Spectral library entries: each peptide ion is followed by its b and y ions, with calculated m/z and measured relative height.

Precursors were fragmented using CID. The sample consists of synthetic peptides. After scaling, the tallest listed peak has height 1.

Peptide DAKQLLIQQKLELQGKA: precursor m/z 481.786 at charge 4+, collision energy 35
'138.089' '0.001' <y3++>
'158.087' '0.002' <b3++>
'187.071' '0.029' <b2+>
'202.119' '0.006' <y4++>
'218.150' '0.009' <y2+>
'222.116' '0.006' <b4++>
'258.661' '0.039' <y5++>
'275.171' '0.066' <y3+>
'278.658' '0.016' <b5++>
'296.183' '0.007' <y8+++>
'315.166' '0.026' <b3+>
'323.182' '0.009' <y6++>
'335.200' '0.383' <b6++>
'338.870' '0.017' <y9+++>
'379.724' '0.022' <y7++>
'381.556' '0.277' <y10+++>
'389.568' '0.025' <b10+++>
'391.742' '0.454' <b7++>
'403.230' '0.118' <y4+>
'419.250' '0.645' <y11+++>
'443.225' '0.051' <b4+>
'443.771' '0.094' <y8++>
'455.771' '0.135' <b8++>
'470.277' '0.176' <b12+++>
'494.640' '0.016' <y13+++>
'507.801' '0.425' <y9++>
'507.971' '0.425' <b13+++>
'516.314' '0.078' <y5+>
'519.801' '0.045' <b9++>
'537.326' '0.012' <y14+++>
'550.658' '0.098' <b14+++>
'556.309' '0.286' <b5+>
'569.665' '0.021' <b15+++>
'571.830' '1.000' <y10++>
'580.024' '0.080' <y15+++>
'583.848' '0.105' <b10++>
'603.703' '0.022' <y16+++>
'612.363' '0.089' <b16+++>
'628.372' '0.857' <y11++>
'640.390' '0.070' <b11++>
'645.357' '0.038' <y6+>
'669.393' '0.671' <b6+>
'684.914' '0.070' <y12++>
'704.912' '0.257' <b12++>
'741.456' '0.016' <y13++>
'758.441' '0.015' <y7+>
'761.454' '0.041' <b13++>
'782.477' '0.078' <b7+>
'825.483' '0.005' <b14++>
'869.533' '0.002' <y15++>
'886.536' '0.005' <y8+>
'905.051' '0.001' <y16++>
'910.536' '0.005' <b8+>
'1014.594' '0.002' <y9+>
'1038.594' '0.004' <b9+>

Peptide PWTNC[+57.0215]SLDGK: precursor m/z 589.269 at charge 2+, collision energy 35
'204.134' '0.135' <y2+>
'260.142' '0.003' <y5++>
'284.139' '0.295' <b2+>
'319.161' '0.067' <y3+>
'340.158' '0.005' <y6++>
'385.187' '0.058' <b3+>
'432.245' '0.035' <y4+>
'447.703' '0.003' <y8++>
'499.230' '0.033' <b4+>
'519.277' '0.057' <y5+>
'540.743' '0.066' <y9++>
'659.261' '0.019' <b5+>
'679.308' '0.066' <y6+>
'746.293' '0.018' <b6+>
'793.351' '0.204' <y7+>
'859.377' '0.017' <b7+>
'894.399' '1.000' <y8+>
'974.404' '0.354' <b8+>
'1031.425' '0.014' <b9+>
'1080.478' '0.143' <y9+>

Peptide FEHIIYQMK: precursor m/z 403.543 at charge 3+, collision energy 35
'136.075' '0.042' <Imm-Y>
'147.113' '0.031' <y1+>
'203.610' '0.006' <y3++>
'207.592' '0.008' <b3++>
'264.134' '0.034' <b4++>
'277.118' '0.036' <b2+>
'278.153' '0.066' <y2+>
'285.141' '0.082' <y4++>
'320.676' '0.134' <b5++>
'341.683' '0.106' <y5++>
'398.225' '0.001' <y6++>
'402.208' '0.001' <b6++>
'406.212' '0.009' <y3+>
'414.177' '0.257' <b3+>
'466.755' '0.169' <y7++>
'527.261' '0.328' <b4+>
'531.276' '0.302' <y8++>
'531.758' '0.372' <b8++>
'569.275' '1.000' <y4+>
'640.345' '0.096' <b5+>
'682.359' '0.176' <y5+>
'795.443' '0.044' <y6+>
'803.409' '0.012' <b6+>
'931.467' '0.016' <b7+>
'932.502' '0.015' <y7+>

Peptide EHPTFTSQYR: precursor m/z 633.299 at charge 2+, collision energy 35
'267.109' '0.215' <b2+>
'338.182' '0.019' <y2+>
'364.162' '0.006' <b3+>
'401.198' '0.002' <y6++>
'465.209' '0.007' <b4+>
'466.241' '0.013' <y3+>
'500.248' '0.186' <y8++>
'553.273' '0.041' <y4+>
'568.778' '0.043' <y9++>
'612.278' '0.012' <b5+>
'654.321' '0.085' <y5+>
'713.325' '0.005' <b6+>
'800.357' '0.002' <b7+>
'801.389' '0.061' <y6+>
'902.437' '0.037' <y7+>
'928.416' '0.007' <b8+>
'999.489' '1.000' <y8+>
'1091.479' '0.005' <b9+>